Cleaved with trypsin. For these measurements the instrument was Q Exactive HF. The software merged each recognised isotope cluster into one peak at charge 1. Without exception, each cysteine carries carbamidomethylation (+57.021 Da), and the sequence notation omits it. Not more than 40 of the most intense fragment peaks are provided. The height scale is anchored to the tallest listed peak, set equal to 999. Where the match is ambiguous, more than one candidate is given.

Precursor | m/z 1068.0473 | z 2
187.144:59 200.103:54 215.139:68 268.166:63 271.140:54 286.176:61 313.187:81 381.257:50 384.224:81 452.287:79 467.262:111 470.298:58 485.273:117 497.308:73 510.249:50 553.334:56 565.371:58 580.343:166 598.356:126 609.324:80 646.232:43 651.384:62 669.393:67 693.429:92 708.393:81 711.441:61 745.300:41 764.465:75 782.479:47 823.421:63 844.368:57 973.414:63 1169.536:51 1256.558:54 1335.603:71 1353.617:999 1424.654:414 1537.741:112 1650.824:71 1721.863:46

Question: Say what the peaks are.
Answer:
mz,ion
609.32,y(5)
708.39,y(6)
823.42,y(7)
1169.54,y(11)
1256.56,y(12)
1353.62,y(13)
1424.65,y(14)
1537.74,y(15)
1650.82,y(16)
1721.86,y(17)
215.14,b(2)
286.18,b(3)
485.27,b(5)
598.36,b(6)
711.44,b(7)
782.48,b(8)
1335.60,y(13)-H2O
268.17,b(3)-H2O
467.26,b(5)-H2O
580.34,b(6)-H2O
693.43,b(7)-H2O
764.47,b(8)-H2O
187.14,a(2)
200.10,int. AQ
271.14,int. AQA
313.19,int. LAQ
384.22,int. LAQA

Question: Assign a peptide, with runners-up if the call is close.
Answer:
1. TLAQALLAPSSGSDDVVEFSK	0.99

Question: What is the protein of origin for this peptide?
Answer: 6-phosphogluconolactonase (BJF96_g4411, A0A2J8CYH1), residues 50 to 70.

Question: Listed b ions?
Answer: b2, b3, b5, b6, b7 and b8.